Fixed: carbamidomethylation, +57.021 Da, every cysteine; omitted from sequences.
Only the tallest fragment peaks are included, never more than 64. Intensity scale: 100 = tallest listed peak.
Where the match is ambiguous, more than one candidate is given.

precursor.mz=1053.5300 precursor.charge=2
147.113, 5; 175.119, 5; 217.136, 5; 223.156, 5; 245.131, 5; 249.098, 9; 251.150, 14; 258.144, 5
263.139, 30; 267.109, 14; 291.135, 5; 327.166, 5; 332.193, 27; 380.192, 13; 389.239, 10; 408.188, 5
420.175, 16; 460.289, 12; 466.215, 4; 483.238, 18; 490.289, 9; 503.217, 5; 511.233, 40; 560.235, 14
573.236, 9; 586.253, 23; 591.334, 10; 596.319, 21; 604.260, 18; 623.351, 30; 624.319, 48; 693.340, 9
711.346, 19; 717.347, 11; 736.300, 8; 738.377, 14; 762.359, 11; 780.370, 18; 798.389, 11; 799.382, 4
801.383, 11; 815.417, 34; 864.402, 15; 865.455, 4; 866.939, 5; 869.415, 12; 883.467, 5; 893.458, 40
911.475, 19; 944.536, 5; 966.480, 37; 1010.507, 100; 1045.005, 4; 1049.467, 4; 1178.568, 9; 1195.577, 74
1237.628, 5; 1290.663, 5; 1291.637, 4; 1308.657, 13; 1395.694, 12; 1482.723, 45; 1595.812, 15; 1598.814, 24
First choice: MLEHLSSLPTQMDYKGQK (99%)
Formula: C91H148N24O29S2; Calculated mass: 2105.0285 Da; Precursor mass error: +8.0 ppm; Share of listed intensity explained: 60%; Cleavages seen: 13 of 17; Protein's organism: Homo sapiens; Measured neutral mass: 2105.045 Da
Peaks accounted for: 1195.577 y10, 624.319 b5, 1482.723 y13, 511.233 b4, 893.458 b8-H2O, 623.351 y5, 332.193 y3, 596.319 a5, 711.346 b6, 911.475 b8, 483.238 a4, 780.370 b7-H2O, 1595.812 y14, 267.109 int. EH, 738.377 y6, 251.150 int. HL, 380.192 int. LEH, 1308.657 y11, 460.289 y4, 869.415 y7, 1395.694 y12, 798.389 b7, 1178.568 y10-NH3, 693.340 b6-H2O, 573.236 int. PTQMD, 249.098 int. EH-H2O, 736.300 int. PTQMDY, 327.166 int. PTQ, 217.136 a2, 223.156 int. HL-CO, 883.467 a8, 245.131 b2, 1237.628 b11, 866.939 y15^2, 1290.663 y11-H2O, 258.144 y2-NH3, 147.113 y1, 1291.637 y11-NH3, 1045.005 prec-NH3^2

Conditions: Origin (species): Homo sapiens. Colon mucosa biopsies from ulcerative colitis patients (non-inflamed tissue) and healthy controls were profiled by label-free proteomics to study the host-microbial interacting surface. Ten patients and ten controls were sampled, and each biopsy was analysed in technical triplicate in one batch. Sample conditions: material: colon mucosa biopsy (sigmoid); clinical group: ulcerative colitis (non-inflamed tissue); method: nanoLC C18, Q Exactive Plus, positive DDA, label-free. Fragmentation used: HCD.